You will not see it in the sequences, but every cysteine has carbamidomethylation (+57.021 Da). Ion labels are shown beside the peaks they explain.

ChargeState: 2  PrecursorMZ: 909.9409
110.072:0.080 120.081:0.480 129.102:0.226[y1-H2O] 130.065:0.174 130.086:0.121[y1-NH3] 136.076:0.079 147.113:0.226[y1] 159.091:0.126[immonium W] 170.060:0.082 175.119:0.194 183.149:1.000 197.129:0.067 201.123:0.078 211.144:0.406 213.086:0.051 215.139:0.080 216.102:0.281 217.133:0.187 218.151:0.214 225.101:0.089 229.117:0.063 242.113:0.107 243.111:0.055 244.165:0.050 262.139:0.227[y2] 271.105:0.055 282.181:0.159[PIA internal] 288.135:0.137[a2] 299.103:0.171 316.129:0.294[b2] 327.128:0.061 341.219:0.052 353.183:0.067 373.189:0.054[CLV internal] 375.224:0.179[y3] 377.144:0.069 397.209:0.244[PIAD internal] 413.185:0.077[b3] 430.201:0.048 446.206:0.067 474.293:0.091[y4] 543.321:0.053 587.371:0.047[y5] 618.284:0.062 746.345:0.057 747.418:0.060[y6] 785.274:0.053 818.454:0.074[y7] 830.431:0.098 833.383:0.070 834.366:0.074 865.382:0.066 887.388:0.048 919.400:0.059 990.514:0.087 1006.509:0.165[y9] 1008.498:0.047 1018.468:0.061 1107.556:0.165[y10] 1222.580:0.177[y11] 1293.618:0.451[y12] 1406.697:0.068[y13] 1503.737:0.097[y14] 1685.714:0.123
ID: WEPIADTGMACLVIDK (confidence 99%)
Elemental formula: C80H127N19O25S2; Error: -1.1 ppm; Share of listed intensity explained: 39%; Backbone bonds with an ion: 13 of 15; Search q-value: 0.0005; Precursor neutral mass: 1817.867 Da

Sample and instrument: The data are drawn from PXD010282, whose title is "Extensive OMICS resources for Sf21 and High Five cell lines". The study covers Spodoptera frugiperda and Trichoplusia ni. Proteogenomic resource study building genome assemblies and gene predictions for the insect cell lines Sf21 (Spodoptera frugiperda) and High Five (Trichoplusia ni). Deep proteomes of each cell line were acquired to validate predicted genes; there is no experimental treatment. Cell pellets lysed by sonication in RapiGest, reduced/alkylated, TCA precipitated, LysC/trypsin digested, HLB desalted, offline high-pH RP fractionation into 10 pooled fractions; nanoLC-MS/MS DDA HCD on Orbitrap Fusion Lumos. Sample details: strain: Sf21; material: cells; extract: tryptic peptides, high pH reversed-phase prefractionated; method: MaxQuant Andromeda peak list, HCD FTMS. Digested with trypsin. The peak lists were processed by MaxQuant, which moves fragments of known charge to their 1+ m/z.